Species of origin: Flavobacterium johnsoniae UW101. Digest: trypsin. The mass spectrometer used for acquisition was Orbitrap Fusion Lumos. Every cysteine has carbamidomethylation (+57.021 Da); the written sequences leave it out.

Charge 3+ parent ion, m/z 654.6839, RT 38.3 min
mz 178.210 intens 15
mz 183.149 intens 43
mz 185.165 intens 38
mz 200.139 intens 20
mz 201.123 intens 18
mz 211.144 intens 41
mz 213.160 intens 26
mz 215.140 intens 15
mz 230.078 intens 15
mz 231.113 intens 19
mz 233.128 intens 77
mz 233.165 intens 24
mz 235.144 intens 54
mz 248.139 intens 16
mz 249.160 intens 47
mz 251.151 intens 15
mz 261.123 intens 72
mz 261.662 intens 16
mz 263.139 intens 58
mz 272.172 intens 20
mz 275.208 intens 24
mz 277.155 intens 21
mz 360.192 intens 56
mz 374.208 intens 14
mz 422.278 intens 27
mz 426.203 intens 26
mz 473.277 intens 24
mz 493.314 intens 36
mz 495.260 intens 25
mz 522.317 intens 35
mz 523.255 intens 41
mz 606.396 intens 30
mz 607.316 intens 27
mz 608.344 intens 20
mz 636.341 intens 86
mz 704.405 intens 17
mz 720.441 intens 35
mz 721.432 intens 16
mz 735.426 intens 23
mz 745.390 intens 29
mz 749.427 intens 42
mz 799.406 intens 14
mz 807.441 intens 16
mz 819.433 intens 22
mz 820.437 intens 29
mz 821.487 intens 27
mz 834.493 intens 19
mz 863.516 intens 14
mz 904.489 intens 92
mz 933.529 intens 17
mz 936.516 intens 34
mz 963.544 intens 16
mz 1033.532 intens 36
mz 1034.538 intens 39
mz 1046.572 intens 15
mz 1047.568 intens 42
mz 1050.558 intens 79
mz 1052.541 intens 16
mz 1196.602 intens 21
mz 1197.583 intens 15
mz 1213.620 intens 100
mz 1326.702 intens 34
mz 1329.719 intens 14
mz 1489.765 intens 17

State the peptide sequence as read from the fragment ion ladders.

The precursor's neutral mass is 1961.030 Da, given m/z 654.6839 and charge 3+.

Stepping through the y ions from the C-terminus, beginning from water plus a proton (19.018):
y2 275.208: +256.190 = possibly K + K
y3 422.278: +147.070 = F
y4 493.314: +71.036 = A
y5 606.396: +113.082 = L/I
y6 720.441: +114.045 = N
y7 821.487: +101.046 = T
y8 936.516: +115.029 = D
y9 1050.558: +114.042 = N
y10 1213.620: +163.062 = Y
y11 1326.702: +113.082 = L/I
y12 1489.765: +163.063 = Y
From the last y ion to the intact peptide (MH+): 472.27 = residues not identified by this step

In the b series, reading runs from the N-terminus and begins at a proton (1.007):
b2 211.144: +210.137 = tentatively L/I + P, order unknown
b3 374.208: +163.064 = Y
b4 473.277: +99.069 = V
b5 636.341: +163.064 = Y
b6 749.427: +113.086 = L/I

Reading, N- to C-terminus: [210.137]YVYLYNDTNLAF[256.190] (unresolved stretches are given as masses). L = Leu or Ile.

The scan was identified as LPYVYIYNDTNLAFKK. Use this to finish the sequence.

Gap 210.137 -> LP (210.137)
Gap 256.190 -> KK (256.190)
The peptide's calculated mass is 1961.030 Da.

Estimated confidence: 99%
Peak identities:
1213.62 → y10
636.34 → b5
1050.56 → y9
360.19 → PYV internal
183.15 → a2
749.43 → b6
211.14 → b2
523.26 → PYVY internal
1034.54 → y9-NH3+i
1033.53 → y9-NH3
493.31 → y4
720.44 → y6
1326.70 → y11
936.52 → y8
606.40 → y5
745.39 → y12^2
607.32 → y10^2
422.28 → y3
821.49 → y7
426.20 → YVY internal
275.21 → y2
473.28 → b4
1196.60 → y10-NH3
608.34 → a5
1489.77 → y12
721.43 → a6
374.21 → b3
799.41 → PYVYIY internal